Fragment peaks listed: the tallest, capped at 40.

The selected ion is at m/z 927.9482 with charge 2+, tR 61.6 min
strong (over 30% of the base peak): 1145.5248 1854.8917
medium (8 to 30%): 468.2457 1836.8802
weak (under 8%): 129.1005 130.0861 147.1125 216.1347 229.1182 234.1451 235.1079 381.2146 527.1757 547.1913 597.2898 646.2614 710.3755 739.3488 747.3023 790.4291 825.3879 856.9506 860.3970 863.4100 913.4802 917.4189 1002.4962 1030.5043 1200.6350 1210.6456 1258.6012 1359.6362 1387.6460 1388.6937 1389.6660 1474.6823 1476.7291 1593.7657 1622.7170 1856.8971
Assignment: C(cam)DRDVTLGIDLESFSK (confidence 99%)
Mods: carbamidomethylation on C1
Chemical formula: C78H127N21O29S
Backbone bonds with an ion: 13 of 15
Observed mass: 1853.882 Da
Residues the ladder does not order: C1-D2, R3-D4
What each peak is:
m/z 147.11: y1
m/z 234.15: y2
m/z 381.21: y3
m/z 468.25: y4
m/z 597.29: y5
m/z 710.38: y6
m/z 825.39: y7
m/z 790.43: y14(2+)
m/z 547.19: b4
m/z 646.26: b5
m/z 747.30: b6
m/z 860.40: b7
m/z 917.42: b8
m/z 1030.50: b9
m/z 1145.52: b10
m/z 1258.60: b11
m/z 1387.65: b12
m/z 1474.68: b13
m/z 130.09: y1-NH3
m/z 216.13: y2-H2O
m/z 1854.89: parent
m/z 229.12: internal ID
m/z 235.11: internal SF

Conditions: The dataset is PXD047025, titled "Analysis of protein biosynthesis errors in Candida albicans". Material from Candida albicans was analysed. Conditions of this sample: strain: T0; genotype: wild type; material: cells; medium: YPD; time: exponential phase (OD 1.0-1.5). Protease: trypsin. The measurements were made on Q Exactive.